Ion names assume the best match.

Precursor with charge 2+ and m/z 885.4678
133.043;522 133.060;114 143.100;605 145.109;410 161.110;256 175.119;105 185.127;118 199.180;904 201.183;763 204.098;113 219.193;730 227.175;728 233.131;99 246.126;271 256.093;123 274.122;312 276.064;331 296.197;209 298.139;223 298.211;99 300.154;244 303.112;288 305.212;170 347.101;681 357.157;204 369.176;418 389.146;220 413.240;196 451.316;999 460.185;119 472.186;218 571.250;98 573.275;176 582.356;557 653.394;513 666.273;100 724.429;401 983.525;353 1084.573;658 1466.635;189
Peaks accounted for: y1 451.316 | y2 582.356 | y3 653.394 | y4 724.429 | y6 983.525 | y7 1084.573 | b2 227.175 | b3 298.211 | b4 413.240 | b5 573.275 | a2 199.180 | int(LA) 185.127 | int(C(cam)I-CO) 246.126 | int(C(cam)I) 274.122 | int(DC(cam)) 276.064 | int(LAD) 300.154 | int(C(cam)AA) 303.112 | int(ADC(cam)) 347.101 | int(DC(cam)I) 389.146 | int(LADC(cam)) 460.185 | immonium C(cam) 133.043 | intact tag 305.212
Proposed sequence: LLADC(cam)ITVC(cam)AAMK(itraq8)
Estimated confidence: 0.99
PTMs: carbamidomethylation on C5, carbamidomethylation on C9 and an iTRAQ 8-plex tag on K13
Formula: C68[13C]7H132N19[15N]O22S3
Monoisotopic mass: 1768.9192 Da
Share of listed intensity explained: 64%
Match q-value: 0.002
Species: Ctenopharyngodon idella
Order not shown by the fragments: V8-C9

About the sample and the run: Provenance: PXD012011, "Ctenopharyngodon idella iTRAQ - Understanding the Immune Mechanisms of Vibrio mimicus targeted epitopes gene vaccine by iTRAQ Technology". The biological source of the sample is Ctenopharyngodon idella. Protein cleavage by trypsin. Analysis was carried out on Q Exactive.